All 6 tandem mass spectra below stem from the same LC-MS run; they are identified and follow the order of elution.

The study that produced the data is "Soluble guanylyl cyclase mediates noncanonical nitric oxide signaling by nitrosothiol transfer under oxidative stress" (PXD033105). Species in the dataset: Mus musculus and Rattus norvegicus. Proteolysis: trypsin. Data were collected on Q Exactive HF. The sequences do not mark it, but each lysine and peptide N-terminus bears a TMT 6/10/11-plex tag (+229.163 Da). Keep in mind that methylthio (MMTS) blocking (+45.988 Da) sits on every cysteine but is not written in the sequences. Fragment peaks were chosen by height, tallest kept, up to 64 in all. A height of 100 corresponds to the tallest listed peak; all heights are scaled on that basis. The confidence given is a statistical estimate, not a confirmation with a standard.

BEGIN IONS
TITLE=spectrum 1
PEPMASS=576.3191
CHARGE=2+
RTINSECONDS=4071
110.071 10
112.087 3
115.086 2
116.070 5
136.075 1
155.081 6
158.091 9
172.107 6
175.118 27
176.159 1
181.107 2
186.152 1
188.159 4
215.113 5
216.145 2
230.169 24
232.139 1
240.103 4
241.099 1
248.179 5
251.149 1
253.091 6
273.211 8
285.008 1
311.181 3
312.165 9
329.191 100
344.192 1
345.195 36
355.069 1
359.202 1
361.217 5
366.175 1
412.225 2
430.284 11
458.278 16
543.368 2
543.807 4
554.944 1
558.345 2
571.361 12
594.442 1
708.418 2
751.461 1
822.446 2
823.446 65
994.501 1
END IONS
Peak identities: 110.071 -> H immonium, 112.087 -> R-NH3 immonium, 155.081 -> PG internal, 158.091 -> y1-NH3, 175.118 -> y1, 215.113 -> y2-NH3, 230.169 -> intact tag, 232.139 -> y2, 251.149 -> IH internal, 253.091 -> HD internal, 311.181 -> y3-H2O, 312.165 -> y3-NH3, 329.191 -> y3, 345.195 -> b1, 366.175 -> IHD internal, 412.225 -> b5++, 430.284 -> a2, 458.278 -> b2, 543.368 -> a3, 571.361 -> b3, 708.418 -> b4, 823.446 -> b5
Possible sequences:
#1 DIIHDPGR (0.99)
Mass error: -5.3 ppm | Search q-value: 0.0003 | Residues the ladder does not order: none

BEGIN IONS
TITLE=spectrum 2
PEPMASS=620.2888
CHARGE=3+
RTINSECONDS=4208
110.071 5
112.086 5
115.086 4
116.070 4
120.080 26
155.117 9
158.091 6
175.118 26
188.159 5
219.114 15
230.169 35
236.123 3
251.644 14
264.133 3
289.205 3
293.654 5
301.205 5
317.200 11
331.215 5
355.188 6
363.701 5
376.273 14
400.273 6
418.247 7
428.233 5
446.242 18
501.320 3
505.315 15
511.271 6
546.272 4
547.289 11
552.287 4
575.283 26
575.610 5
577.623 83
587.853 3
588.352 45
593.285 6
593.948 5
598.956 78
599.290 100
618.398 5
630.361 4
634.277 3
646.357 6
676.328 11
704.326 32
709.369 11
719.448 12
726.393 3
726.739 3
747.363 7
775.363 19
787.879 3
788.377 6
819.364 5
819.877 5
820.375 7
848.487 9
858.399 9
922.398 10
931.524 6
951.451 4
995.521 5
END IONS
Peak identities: 112.086 -> R-NH3 immonium, 120.080 -> F immonium, 158.091 -> y1-NH3, 175.118 -> y1, 230.169 -> intact tag, 289.205 -> a1, 317.200 -> b1, 331.215 -> y2, 418.247 -> a2, 428.233 -> b2-H2O, 446.242 -> b2, 547.289 -> a3, 575.283 -> b3, 598.956 -> precursor-CH4SO+++, 599.290 -> precursor-CH4SO+++ M+1, 634.277 -> y10-NH3++, 676.328 -> a4, 704.326 -> b4, 726.393 -> y6-CH4SO, 747.363 -> a5, 775.363 -> b5, 858.399 -> b6-CH4SO, 922.398 -> b6
Possible sequences:
#1 SEEEAM[Oxidation]FPTM[Oxidation]NRR (0.99)
Mass error: -5.7 ppm | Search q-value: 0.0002 | Source protein: Protein kinase C delta type (Prkcd, P09215) | Residues: 133-145 | Residues the ladder does not order: F7-N11

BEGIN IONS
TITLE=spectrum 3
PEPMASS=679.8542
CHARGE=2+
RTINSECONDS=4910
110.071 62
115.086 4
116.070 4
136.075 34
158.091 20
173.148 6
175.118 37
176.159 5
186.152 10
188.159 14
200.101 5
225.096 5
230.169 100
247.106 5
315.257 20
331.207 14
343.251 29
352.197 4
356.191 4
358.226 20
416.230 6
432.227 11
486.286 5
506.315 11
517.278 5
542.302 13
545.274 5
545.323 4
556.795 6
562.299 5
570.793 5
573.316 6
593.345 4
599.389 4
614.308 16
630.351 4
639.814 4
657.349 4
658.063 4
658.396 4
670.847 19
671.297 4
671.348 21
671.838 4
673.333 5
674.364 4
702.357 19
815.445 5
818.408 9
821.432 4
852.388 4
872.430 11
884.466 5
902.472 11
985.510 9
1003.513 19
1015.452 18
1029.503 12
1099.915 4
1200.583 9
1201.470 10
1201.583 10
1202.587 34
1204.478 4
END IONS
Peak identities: 110.071 -> H immonium, 230.169 -> intact tag, 356.191 -> y3, 358.226 -> b1, 486.286 -> b2, 545.323 -> a3, 570.793 -> b8++, 573.316 -> b3, 614.308 -> b9++, 657.349 -> y6, 670.847 -> precursor-H2O++, 671.348 -> precursor-NH3++, 674.364 -> a4, 702.357 -> b4, 815.445 -> b5, 884.466 -> b6-H2O, 902.472 -> b6, 985.510 -> b7-H2O, 1003.513 -> b7
Possible sequences:
#1 QQSEISTHSI (0.99)
Mass error: -7.5 ppm | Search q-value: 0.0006 | Residues the ladder does not order: none

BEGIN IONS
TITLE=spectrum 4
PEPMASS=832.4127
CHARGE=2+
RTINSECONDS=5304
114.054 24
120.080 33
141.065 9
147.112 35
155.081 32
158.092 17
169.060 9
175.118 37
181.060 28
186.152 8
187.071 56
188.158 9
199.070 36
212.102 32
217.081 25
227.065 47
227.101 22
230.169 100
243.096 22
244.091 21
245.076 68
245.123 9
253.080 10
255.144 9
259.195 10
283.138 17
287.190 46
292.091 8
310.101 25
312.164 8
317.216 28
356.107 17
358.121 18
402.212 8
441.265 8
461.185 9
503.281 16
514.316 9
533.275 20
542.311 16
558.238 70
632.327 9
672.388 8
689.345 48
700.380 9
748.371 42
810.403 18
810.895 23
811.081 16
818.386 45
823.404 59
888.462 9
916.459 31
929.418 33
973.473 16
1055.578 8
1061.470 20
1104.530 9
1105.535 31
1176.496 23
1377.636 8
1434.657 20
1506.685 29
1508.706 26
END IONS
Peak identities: 120.080 -> F immonium, 158.092 -> y1-NH3, 175.118 -> y1, 212.102 -> GPG internal, 230.169 -> intact tag, 245.123 -> y2-NH3, 259.195 -> a1, 283.138 -> PGGA internal, 287.190 -> b1, 441.265 -> b3, 514.316 -> a4, 542.311 -> b4, 672.388 -> a6, 700.380 -> b6, 748.371 -> y8, 823.404 -> precursor-H2O++, 888.462 -> a8, 916.459 -> b8, 973.473 -> b9, 1377.636 -> y15
Possible sequences:
#1 GPGTGTSEGPGGAFSR (0.90)
Mass error: -3.4 ppm | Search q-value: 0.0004 | Residues the ladder does not order: P2-G3, G5-T6, S7-E8, P10-S15

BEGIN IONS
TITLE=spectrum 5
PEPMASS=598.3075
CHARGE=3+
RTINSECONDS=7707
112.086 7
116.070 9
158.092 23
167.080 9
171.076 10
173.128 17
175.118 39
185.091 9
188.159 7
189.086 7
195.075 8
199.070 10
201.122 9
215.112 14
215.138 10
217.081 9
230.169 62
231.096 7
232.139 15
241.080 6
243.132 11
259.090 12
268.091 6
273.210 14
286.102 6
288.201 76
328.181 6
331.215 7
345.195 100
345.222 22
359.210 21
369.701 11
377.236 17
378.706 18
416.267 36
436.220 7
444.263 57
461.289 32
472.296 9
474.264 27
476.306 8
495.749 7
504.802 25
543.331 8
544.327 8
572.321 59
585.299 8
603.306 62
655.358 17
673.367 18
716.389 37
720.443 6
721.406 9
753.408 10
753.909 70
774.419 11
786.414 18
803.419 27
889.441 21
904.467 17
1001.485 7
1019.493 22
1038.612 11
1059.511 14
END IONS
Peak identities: 112.086 -> R-NH3 immonium, 158.092 -> y1-NH3, 171.076 -> TS-H2O internal, 173.128 -> SI-CO internal, 175.118 -> y1, 189.086 -> TS internal, 199.070 -> TD-H2O internal, 201.122 -> SI internal, 215.112 -> y2-NH3, 215.138 -> IE-CO internal, 217.081 -> TD internal, 230.169 -> intact tag, 231.096 -> EE-CO internal, 232.139 -> y2, 241.080 -> EE-H2O internal, 243.132 -> IE internal, 259.090 -> EE internal, 345.195 -> b1, 345.222 -> y3, 416.267 -> a2, 444.263 -> b2, 474.264 -> y4, 544.327 -> a3, 572.321 -> b3, 585.299 -> y5-H2O, 603.306 -> y5, 655.358 -> b4-H2O, 673.367 -> b4, 716.389 -> y6, 774.419 -> b5, 803.419 -> y7, 889.441 -> b6, 904.467 -> y8, 1001.485 -> y9-H2O, 1019.493 -> y9, 1059.511 -> b8-H2O
Possible sequences:
#1 DVQTTDTSIEELGR (0.99)
Mass error: -2.6 ppm | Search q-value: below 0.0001 | Source protein: Stomatin-like protein 2, mitochondrial (Stoml2, Q4FZT0) | Residues: 336-349 | Residues the ladder does not order: none

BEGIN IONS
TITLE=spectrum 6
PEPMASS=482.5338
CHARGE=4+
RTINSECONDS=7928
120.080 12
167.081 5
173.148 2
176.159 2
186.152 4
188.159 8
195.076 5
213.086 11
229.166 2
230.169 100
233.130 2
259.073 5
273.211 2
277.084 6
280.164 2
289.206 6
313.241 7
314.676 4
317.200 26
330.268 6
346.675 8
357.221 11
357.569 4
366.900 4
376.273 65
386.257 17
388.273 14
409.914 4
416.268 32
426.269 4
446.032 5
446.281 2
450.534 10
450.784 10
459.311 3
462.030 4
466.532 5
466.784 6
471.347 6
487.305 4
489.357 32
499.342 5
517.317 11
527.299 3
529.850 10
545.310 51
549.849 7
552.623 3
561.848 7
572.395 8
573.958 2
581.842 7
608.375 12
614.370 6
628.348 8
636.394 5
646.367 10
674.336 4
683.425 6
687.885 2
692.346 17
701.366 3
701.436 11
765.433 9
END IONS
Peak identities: 230.169 -> intact tag, 259.073 -> EM[Oxidation]-H2O internal, 277.084 -> EM[Oxidation] internal, 289.206 -> a1, 317.200 -> b1, 376.273 -> y1, 388.273 -> a2, 416.268 -> b2, 459.311 -> KE-CO internal, 466.532 -> precursor-CH4SO++++, 466.784 -> precursor-CH4SO++++ M+1, 471.347 -> y2-H2O, 487.305 -> KE internal, 489.357 -> y2, 517.317 -> a3, 527.299 -> b3-H2O, 529.850 -> y5-CH4SO++, 545.310 -> b3, 561.848 -> y5++, 572.395 -> y3-CH4SO, 581.842 -> b6++, 628.348 -> b4-CH4SO, 636.394 -> y3, 646.367 -> b7++, 674.336 -> b4-H2O, 692.346 -> b4, 701.436 -> y4-CH4SO, 765.433 -> y4
Possible sequences:
#1 SVEM[Oxidation]LKEM[Oxidation]IK (0.99)
Mass error: -4.0 ppm | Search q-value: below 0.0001 | Residues the ladder does not order: none